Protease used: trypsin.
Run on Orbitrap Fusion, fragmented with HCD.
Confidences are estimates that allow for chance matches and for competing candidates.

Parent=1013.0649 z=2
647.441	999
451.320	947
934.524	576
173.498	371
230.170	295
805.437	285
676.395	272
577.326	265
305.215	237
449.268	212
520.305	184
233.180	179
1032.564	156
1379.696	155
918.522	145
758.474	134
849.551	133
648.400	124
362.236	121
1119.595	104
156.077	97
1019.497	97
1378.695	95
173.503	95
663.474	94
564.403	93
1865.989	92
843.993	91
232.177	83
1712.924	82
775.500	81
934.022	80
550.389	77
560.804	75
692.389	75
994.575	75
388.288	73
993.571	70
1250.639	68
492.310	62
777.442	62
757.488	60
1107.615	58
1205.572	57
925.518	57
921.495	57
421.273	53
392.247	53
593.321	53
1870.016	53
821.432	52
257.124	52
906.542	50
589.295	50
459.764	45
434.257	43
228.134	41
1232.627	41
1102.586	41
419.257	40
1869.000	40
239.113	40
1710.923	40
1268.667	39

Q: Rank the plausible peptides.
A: (tmtpro)-GSAGVELNSMQPVK(tmtpro)
Conf.: 0.99

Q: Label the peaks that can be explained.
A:
  451.320 y1 +K(tmtpro)
  550.389 y2 +V
  647.441 y3 +P
  775.500 y4 +Q
  906.542 y5 +M
  993.571 y6 +S
  1107.615 y7 +N
  362.236 b1 +(tmtpro)-G
  449.268 b2 +S
  520.305 b3 +A
  577.326 b4 +G
  676.395 b5 +V
  805.437 b6 +E
  918.522 b7 +L
  1032.564 b8 +N
  1119.595 b9 +S
  1250.639 b10 +M
  1378.695 b11 +Q
  757.488 y4-H2O
  758.474 y4-NH3
  1232.627 b10-H2O
  421.273 a2
  492.310 a3
  648.400 a5
  777.442 a6
  228.134 int LN
  305.215 intact tag
  994.575 y6 M+1
  1379.696 b11 M+1

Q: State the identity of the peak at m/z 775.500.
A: Assignment for m/z 775.500: y4, i.e. the last 4 residues (QPVK), charge 1+.

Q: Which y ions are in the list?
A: y1, y2, y3, y4, y5, y6 and y7.

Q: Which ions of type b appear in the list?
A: b1, b2, b3, b4, b5, b6, b7, b8, b9, b10 and b11.

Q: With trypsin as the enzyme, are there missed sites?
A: No missed sites.